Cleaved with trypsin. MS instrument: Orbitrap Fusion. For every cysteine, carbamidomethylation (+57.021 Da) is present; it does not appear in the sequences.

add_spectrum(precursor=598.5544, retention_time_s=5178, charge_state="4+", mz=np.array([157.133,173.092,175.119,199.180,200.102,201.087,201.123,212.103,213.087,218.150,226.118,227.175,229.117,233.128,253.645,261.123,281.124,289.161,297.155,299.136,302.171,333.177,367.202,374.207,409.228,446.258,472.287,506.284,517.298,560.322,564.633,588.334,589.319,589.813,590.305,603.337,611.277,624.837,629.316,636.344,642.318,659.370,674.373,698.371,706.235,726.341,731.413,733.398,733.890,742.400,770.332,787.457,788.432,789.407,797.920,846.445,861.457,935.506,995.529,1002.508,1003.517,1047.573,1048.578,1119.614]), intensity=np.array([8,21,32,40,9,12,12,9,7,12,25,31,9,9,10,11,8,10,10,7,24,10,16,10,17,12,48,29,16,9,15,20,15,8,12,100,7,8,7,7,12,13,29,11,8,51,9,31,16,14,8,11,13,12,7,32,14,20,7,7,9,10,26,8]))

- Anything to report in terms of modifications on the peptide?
  No, none to report.

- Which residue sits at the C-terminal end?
  R (arginine).

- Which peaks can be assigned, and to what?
  175.119,y1 +R
289.161,y2 +N
731.413,y6
935.506,y8 +GF
624.837,y11^2 +EAL
698.371,y12^2 +F
733.890,y13^2 +A
797.920,y14^2 +Q
846.445,y15^2 +P
564.633,y15^3
173.092,b2 +TA
861.457,y7-NH3
789.407,y14-NH3^2
226.118,b3-H2O
611.277,b7-H2O
281.124,SPN-H2O internal
297.155,APQ internal
299.136,SPN internal

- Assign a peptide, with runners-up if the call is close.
  TAASPNSAPQAFEALGFGKKENR
ID confidence: 99%
Another precursor seems to contribute: LLVETDAPYLAPPPHR, 3+, precursor 596.99. Ions: b2 227.175, y3 409.228, y4 506.284, y5 603.337, y6 674.373, b7 742.400, y7 787.457, b9 1002.508, y9 1047.573